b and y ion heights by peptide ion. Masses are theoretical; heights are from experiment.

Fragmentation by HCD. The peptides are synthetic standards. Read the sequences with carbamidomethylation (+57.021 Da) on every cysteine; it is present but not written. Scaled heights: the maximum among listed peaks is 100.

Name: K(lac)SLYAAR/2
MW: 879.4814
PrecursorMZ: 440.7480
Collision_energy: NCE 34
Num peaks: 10
175.119 27 y1
246.156 7 y2
288.155 11 b2
317.193 19 y3
353.692 2 b6 2+
401.239 10 b3
480.257 47 y4
593.341 67 y5
680.373 100 y6
706.377 10 b6

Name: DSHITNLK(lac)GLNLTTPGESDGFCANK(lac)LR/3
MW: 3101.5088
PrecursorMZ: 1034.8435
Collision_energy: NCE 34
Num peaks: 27
175.119 24 y1
203.066 2 b2
288.203 12 y2
340.125 48 b3
391.196 4 b7 2+
453.209 28 b4
488.319 14 y3
491.254 5 b8 2+
519.764 10 b9 2+
554.257 16 b5
576.306 6 b10 2+
602.362 21 y4
633.328 6 b11 2+
668.300 26 b6
673.399 23 y5
689.870 19 b12 2+
781.384 55 b7
981.500 62 b8
1037.520 15 y8
1038.521 100 b9
1135.550 3 b21 2+
1151.605 28 b10
1251.084 4 b23 2+
1265.648 25 b11
1378.733 16 b12
1425.643 11 y12
1479.780 3 b13

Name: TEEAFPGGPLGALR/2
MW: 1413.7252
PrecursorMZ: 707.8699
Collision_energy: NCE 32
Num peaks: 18
175.119 21 y1
231.098 25 b2
288.203 7 y2
360.140 14 b3
416.262 2 y4
419.251 12 y9 2+
431.177 25 b4
492.785 3 y10 2+
578.246 2 b5
626.398 1 y6
683.420 3 y7
732.320 1 b7
740.441 6 y8
789.341 1 b8
837.494 100 y9
984.562 10 y10
1055.600 5 y11
1184.642 3 y12

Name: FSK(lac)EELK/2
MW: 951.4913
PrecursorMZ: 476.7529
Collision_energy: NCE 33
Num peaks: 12
147.113 24 y1
235.108 8 b2
260.197 22 y2
359.703 3 y5 2+
389.239 12 y3
403.219 4 y6 2+
435.224 3 b3
518.282 24 y4
564.266 3 b4
693.309 1 b5
718.398 44 y5
805.430 100 y6

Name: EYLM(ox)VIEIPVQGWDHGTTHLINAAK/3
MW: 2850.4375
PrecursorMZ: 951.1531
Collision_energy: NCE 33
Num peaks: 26
147.113 14 y1
218.150 8 y2
289.187 8 y3
293.113 34 b2
403.230 27 y4
406.197 19 b3
516.314 12 y5
553.233 19 b4
581.820 5 y11 2+
629.398 8 y6
652.301 11 b5
760.884 10 y14 2+
824.913 5 y15 2+
867.505 6 y8
922.974 100 y17 2+
979.516 26 y18 2+
1025.574 16 y10
1044.037 11 y19 2+
1100.579 15 y20 2+
1104.565 5 b9
1150.113 6 y21 2+
1162.633 18 y11
1277.660 10 y12
1463.739 9 y13
1520.760 16 y14
1844.940 15 y17

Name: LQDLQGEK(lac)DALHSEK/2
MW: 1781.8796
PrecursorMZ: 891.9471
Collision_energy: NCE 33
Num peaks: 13
147.113 23 y1
242.150 49 b2
357.177 100 b3
363.187 31 y3
470.261 15 b4
500.246 39 y4
684.367 13 y6
799.394 13 y7
999.511 22 y8
1185.575 100 y10
1313.633 21 y11
1426.717 17 y12
1541.744 21 y13

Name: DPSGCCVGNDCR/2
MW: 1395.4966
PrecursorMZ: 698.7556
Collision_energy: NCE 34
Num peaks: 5
175.119 32 y1
213.087 2 b2
300.119 1 b3
335.150 100 y2
450.177 14 y3

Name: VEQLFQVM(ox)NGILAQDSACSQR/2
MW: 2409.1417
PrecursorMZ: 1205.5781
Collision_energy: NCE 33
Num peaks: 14
175.119 30 y1
229.118 21 b2
303.178 9 y2
357.177 100 b3
390.210 23 y3
470.261 26 b4
617.329 21 b5
653.314 3 y12 2+
745.388 24 b6
844.456 15 b7
991.492 4 b8
1162.556 7 b10
1275.640 4 b11
1305.622 22 y12

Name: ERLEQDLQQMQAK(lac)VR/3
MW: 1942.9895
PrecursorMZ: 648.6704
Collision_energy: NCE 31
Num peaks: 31
175.119 42 y1
237.655 2 y3 2+
273.174 5 y4 2+
274.187 17 y2
386.185 14 b6 2+
399.235 6 b3
442.727 10 b7 2+
466.753 2 y7 2+
474.303 24 y3
506.757 13 b8 2+
528.278 20 b4
545.341 58 y4
570.786 6 b9 2+
636.306 5 b10 2+
656.336 23 b5
673.399 83 y5
700.335 1 b11 2+
708.867 5 y11 2+
771.363 100 b6
773.388 5 y12 2+
804.440 71 y6
884.447 49 b7
885.446 13 b14 2+
907.981 1 y14 2+
932.498 54 y7
1012.506 29 b8
1060.557 11 y8
1140.564 19 b9
1173.641 1 y9
1271.605 2 b10
1416.726 1 y11

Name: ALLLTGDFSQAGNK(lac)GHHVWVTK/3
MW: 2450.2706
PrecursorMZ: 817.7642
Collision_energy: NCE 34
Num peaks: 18
147.113 40 y1
185.128 100 b2
248.160 22 y2
298.213 71 b3
347.229 16 y3
533.308 32 y4
632.377 13 y5
667.852 7 y11 2+
769.436 15 y6
810.916 20 y14 2+
884.450 16 y15 2+
906.494 7 y7
963.516 26 y8
970.474 24 y17 2+
1020.998 38 y18 2+
1077.540 15 y19 2+
1334.696 27 y11
1405.734 18 y12